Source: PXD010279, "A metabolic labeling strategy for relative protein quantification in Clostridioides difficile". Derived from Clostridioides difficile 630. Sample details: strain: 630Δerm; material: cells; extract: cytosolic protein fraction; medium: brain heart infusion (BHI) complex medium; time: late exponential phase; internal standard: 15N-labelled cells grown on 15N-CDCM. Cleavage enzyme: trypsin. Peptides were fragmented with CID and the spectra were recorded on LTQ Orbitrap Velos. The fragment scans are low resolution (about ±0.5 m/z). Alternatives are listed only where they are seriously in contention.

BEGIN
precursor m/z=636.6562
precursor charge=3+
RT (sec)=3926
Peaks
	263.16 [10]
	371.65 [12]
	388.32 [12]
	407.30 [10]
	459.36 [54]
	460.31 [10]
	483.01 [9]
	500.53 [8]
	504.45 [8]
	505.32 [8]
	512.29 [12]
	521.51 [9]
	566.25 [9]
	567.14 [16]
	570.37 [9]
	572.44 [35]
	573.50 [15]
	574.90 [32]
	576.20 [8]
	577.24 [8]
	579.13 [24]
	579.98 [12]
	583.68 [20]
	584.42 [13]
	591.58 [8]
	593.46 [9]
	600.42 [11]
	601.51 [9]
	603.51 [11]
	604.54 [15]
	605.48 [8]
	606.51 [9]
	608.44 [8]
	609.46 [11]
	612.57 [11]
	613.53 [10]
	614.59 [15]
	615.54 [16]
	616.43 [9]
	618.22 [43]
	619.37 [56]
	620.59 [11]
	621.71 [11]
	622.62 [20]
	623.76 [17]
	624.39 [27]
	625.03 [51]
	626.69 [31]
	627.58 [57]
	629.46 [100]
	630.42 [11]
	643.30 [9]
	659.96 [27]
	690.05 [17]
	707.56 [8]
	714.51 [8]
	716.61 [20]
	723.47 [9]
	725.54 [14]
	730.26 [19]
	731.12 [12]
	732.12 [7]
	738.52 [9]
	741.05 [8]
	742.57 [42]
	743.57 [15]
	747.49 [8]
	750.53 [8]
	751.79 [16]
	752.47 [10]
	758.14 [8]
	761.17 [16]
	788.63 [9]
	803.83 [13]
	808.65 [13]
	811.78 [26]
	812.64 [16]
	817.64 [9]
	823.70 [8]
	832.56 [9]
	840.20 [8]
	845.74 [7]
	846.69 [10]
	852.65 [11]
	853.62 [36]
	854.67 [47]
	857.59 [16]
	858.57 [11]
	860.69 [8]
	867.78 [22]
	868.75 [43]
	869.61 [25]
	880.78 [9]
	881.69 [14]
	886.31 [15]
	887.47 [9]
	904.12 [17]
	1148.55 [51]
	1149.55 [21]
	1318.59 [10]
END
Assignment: EATNNMDKFDLGIALQK 0.99
Precursor mass error: +0.5 ppm
Cleavages seen: 11 of 16
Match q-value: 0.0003
Protein match: Valine--tRNA ligase (valS, Q180A1)
Measured neutral mass: 1906.947 Da
Annotated peaks:
388.32	y3+
459.36	y4+
460.31	y4+ 13C
512.29	b5-H2O+
567.14	y10++
572.44	y5+
573.50	y5+ 13C
574.90	b10-H2O++
624.39	y11++
629.46	y6+
630.42	y6+ 13C
643.30	b6-H2O+
690.05	y12++
725.54	b13++ or y7-NH3+
742.57	y7+
743.57	y7+ 13C
761.17	b14++
817.64	b15++
845.74	y15-H2O++
854.67	y15++
857.59	y8+
858.57	y8+ 13C